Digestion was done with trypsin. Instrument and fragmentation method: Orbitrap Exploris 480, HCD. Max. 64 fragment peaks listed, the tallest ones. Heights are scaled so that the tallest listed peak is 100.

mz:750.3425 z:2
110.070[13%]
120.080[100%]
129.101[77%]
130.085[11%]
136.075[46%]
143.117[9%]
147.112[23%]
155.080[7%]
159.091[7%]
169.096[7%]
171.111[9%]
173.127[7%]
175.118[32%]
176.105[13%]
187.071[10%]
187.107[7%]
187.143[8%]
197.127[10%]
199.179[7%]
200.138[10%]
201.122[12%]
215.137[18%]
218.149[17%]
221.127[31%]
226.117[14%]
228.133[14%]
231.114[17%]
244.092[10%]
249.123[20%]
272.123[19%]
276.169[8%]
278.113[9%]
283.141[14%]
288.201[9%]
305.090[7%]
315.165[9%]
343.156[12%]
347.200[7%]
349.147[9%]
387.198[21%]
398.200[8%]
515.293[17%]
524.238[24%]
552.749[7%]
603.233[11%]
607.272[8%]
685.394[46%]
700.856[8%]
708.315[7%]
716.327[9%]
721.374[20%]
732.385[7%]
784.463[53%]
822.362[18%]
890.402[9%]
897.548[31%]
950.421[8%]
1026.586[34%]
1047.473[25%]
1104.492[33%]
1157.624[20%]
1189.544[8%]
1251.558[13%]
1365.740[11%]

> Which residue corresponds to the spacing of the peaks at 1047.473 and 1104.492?
That is a gap of 57.019, so it matches glycine (G) (residue mass 57.021).

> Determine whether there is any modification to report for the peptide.
No.

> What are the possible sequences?
FTFGPQNTMEEAK [confident]

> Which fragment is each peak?
120.08 [imm(F)], 129.10 [y1-H2O+], 130.09 [y1-NH3+], 147.11 [y1+], 200.14 [y2-H2O+], 201.12 [y2-NH3+], 218.15 [y2+], 221.13 [a2+], 231.11 [b2-H2O+], 249.12 [b2+], 283.14 [int. GPQ], 524.24 [y9++], 552.75 [y10++], 607.27 [y5+], 708.32 [y6+], 822.36 [y7+], 950.42 [y8+], 1047.47 [y9+], 1104.49 [y10+], 1251.56 [y11+]
Likely interfering peptide: VGDAMEIVGIKPDR/2 at m/z 750.40, with 175.12 [y1+], 272.12 [b3+], 387.20 [y3+], 515.29 [y4+], 685.39 [y6+], 716.33 [b7+], 784.46 [y7+], 897.55 [y8+], 1026.59 [y9+], 1157.62 [y10+]